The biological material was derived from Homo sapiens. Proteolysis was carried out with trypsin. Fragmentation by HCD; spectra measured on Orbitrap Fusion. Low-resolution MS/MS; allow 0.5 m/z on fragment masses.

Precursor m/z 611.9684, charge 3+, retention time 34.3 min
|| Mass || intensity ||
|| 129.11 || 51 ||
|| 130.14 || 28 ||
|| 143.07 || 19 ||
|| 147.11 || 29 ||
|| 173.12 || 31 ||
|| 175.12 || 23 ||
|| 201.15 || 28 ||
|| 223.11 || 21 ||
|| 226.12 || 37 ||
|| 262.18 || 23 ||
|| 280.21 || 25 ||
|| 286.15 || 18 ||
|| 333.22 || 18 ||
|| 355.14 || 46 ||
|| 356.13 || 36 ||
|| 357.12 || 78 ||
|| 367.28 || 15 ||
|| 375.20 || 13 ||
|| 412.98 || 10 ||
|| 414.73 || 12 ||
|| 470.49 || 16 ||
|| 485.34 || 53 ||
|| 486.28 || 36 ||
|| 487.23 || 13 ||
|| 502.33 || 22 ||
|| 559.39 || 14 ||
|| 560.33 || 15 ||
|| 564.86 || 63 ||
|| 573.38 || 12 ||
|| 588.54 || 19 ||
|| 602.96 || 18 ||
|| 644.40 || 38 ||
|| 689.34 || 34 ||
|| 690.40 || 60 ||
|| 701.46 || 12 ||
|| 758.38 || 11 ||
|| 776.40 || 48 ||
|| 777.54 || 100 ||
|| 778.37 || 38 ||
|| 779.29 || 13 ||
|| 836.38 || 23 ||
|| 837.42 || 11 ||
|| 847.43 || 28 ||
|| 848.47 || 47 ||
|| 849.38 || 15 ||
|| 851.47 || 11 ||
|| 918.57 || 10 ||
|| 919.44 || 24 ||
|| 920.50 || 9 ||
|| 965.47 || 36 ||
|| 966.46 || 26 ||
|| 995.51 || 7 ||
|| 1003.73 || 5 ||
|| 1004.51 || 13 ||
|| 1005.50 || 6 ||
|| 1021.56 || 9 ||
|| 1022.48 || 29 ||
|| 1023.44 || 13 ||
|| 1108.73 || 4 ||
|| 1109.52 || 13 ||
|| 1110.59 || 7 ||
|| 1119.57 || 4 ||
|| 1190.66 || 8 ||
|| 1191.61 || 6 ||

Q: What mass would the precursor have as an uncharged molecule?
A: 1832.883 Da, the result of (m/z minus 1.00728) times 3.

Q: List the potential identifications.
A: AAHSYNPKEFEWNLK - firm

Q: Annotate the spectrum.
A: 129.11 y1-H2O, 965.47 y7, 689.34 y5, 147.11 y1, 966.46 y7 13C, 280.21 b3, 836.38 y6, 262.18 b3-H2O, 588.54 y14^3, 143.07 b2, 367.28 b4, 560.33 y4, 573.38 b10^2, 837.42 y6 13C, 1190.66 y9, 1191.61 y9 13C

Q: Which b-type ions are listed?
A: b2, b3, b4 and b10.

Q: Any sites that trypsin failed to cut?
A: missed=1; after K8.